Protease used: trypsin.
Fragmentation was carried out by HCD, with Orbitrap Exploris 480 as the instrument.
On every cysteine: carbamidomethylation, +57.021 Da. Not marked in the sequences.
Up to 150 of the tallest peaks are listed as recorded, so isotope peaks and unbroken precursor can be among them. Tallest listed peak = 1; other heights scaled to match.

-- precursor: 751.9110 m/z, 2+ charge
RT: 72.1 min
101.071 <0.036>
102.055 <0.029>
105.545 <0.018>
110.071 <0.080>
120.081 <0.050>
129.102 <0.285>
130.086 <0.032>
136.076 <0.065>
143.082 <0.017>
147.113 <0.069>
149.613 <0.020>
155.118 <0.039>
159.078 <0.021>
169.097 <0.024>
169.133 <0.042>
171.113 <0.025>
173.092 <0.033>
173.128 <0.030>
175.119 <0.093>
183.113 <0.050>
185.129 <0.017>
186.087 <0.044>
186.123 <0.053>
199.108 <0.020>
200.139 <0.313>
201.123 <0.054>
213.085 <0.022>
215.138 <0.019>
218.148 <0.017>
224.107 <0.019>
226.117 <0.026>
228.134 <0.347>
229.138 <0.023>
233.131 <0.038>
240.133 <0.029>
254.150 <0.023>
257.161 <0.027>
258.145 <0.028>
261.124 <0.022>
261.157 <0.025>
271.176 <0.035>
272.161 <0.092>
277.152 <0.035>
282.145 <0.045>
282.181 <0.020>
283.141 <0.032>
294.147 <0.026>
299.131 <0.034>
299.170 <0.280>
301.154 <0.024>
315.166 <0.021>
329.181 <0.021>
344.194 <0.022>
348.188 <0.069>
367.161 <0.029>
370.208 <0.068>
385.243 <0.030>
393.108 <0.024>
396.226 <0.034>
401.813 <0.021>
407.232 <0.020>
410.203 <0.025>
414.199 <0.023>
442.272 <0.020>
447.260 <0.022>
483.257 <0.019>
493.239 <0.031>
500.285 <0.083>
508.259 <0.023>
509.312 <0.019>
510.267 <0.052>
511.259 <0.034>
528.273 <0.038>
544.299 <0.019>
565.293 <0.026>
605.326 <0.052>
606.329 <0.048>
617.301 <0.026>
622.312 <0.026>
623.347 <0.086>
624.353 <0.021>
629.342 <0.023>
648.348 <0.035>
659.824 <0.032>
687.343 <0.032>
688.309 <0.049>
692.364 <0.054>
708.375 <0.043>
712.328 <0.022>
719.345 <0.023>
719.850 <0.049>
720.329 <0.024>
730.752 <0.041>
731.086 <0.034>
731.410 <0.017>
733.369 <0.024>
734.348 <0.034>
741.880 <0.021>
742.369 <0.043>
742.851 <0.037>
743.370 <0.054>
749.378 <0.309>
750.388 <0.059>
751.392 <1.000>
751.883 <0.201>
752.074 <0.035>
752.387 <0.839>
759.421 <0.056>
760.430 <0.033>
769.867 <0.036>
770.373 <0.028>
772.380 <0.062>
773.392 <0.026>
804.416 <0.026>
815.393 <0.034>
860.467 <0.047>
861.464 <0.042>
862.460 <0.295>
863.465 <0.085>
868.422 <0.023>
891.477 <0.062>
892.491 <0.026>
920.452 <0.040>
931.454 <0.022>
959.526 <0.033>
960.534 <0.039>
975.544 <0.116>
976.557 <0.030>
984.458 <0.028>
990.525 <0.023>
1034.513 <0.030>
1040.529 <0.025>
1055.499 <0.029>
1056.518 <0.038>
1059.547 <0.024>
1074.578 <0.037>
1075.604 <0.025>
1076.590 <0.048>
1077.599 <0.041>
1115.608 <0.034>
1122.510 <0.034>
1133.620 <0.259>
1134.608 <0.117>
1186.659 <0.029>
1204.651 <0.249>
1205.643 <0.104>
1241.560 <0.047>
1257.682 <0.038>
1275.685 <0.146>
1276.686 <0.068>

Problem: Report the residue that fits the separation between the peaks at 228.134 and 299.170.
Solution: The gap comes to 71.036. The residue that fits is alanine (A), residue mass 71.037.

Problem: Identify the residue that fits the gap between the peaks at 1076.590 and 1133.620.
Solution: They sit 57.030 apart, and that matches glycine (G) (residue mass 57.021).

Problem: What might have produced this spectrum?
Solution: NLAAGTIIGSGTVSNK
Estimated confidence: 0.99

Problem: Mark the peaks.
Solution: y1-H2O = 129.10, y1-NH3 = 130.09, int AA = 143.08, y1 = 147.11, int GT = 159.08, int IG = 171.11, int TV-CO = 173.13, int TV-H2O = 183.11, int LA = 185.13, a2 = 200.14, int TV = 201.12, int TI = 215.14, b2 = 228.13, b2 isotope = 229.14, int IGS-H2O = 240.13, int GTI-H2O = 254.15, int IGS = 258.15, y2 = 261.16, a3 = 271.18, int GTI = 272.16, b3-NH3 = 282.15, b3 = 299.17, int IGSG = 315.17, y3 = 348.19, b4 = 370.21, int GTII = 385.24, b5-NH3 = 410.20, y4 = 447.26, a6 = 500.29, b6-H2O = 510.27, b6 = 528.27, y6 = 605.33, b7-H2O = 623.35, b7-H2O isotope = 624.35, y14-H2O++ = 629.34, y7 = 692.36, y8 = 749.38, y8 isotope = 750.39, y9 = 862.46, y9 isotope = 863.47, y10 = 975.54, y11 = 1076.59, y11 isotope = 1077.60, y12-H2O = 1115.61, y12 = 1133.62, y13 = 1204.65, y14-H2O = 1257.68, y14 = 1275.69, y14 isotope = 1276.69

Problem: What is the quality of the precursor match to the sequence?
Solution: Since the calculated m/z is 751.9123, the error works out to -1.7 ppm.

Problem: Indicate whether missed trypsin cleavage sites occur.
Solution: Missed cleavages: none.